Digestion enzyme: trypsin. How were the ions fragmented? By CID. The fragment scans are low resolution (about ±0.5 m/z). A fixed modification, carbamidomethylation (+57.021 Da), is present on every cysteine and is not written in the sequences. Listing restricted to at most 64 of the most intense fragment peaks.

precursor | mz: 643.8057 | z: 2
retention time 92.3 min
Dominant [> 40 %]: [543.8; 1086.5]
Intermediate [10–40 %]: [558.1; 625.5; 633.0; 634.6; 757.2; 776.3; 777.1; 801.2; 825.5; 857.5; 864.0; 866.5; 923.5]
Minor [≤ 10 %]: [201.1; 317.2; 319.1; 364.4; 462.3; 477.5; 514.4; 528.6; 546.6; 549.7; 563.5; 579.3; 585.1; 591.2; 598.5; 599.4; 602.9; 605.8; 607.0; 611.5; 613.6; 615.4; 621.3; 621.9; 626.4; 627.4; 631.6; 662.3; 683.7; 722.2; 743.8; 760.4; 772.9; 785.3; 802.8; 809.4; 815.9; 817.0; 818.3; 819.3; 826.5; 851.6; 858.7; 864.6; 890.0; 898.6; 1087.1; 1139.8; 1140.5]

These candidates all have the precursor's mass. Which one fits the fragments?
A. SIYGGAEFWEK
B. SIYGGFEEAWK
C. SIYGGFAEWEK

SIYGGFAEWEK, choice C.

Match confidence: almost certain
Marked peaks: 462.3 y3; 591.2 y4; 662.3 y5; 809.4 y6; 866.5 y7; 923.5 y8; 1086.5 y9; 543.8 y9 2+; 201.1 b2; 364.4 b3; 625.5 b6; 825.5 b8; 1140.5 b10; 634.6 precursor-H2O 2+; 626.4 b6 13C; 826.5 b8 13C